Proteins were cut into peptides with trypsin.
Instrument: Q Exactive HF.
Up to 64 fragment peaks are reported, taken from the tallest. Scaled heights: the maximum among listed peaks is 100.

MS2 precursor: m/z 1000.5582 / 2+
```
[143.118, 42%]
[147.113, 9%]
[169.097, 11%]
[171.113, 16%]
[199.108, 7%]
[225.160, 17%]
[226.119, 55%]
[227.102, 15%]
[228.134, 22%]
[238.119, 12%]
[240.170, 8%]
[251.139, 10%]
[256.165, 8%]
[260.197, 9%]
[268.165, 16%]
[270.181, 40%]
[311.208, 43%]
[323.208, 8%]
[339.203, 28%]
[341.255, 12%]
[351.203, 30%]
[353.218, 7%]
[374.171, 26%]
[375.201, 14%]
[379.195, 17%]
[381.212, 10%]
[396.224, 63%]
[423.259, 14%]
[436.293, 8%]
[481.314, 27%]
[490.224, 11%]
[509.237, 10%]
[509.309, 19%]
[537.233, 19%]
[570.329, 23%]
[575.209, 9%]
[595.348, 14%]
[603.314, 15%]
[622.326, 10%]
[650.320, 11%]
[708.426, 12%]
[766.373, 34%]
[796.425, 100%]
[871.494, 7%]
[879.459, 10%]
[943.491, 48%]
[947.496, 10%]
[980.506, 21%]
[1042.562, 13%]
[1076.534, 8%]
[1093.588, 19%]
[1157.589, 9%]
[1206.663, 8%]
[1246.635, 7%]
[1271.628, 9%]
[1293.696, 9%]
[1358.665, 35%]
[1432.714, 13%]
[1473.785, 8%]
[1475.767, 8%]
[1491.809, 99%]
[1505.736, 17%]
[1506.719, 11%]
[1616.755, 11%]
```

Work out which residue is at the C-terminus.
K, that is, lysine.

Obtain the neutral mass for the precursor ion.
1999.102 Da [(m/z − 1.00728) × 2].

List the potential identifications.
{"[+57.0215]-LPAGLPTSLLTLYLDNNK": 0.90}

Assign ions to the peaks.
y13 1491.809
b4 396.224
internal PAG 226.119
a3 311.208
a1 143.118
y6 766.373
b3 339.203
a5 481.314
y8 980.506
y9 1093.588
b5 509.309
b2 268.165
b1 171.113
y5 603.314
y3 375.201
y4 490.224
y7 879.459
y1 147.113
y11 1293.696
a2 240.170
y13-H2O 1473.785
y10 1206.663

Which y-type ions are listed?
y1, y3, y4, y5, y6, y7, y8, y9, y10, y11 and y13.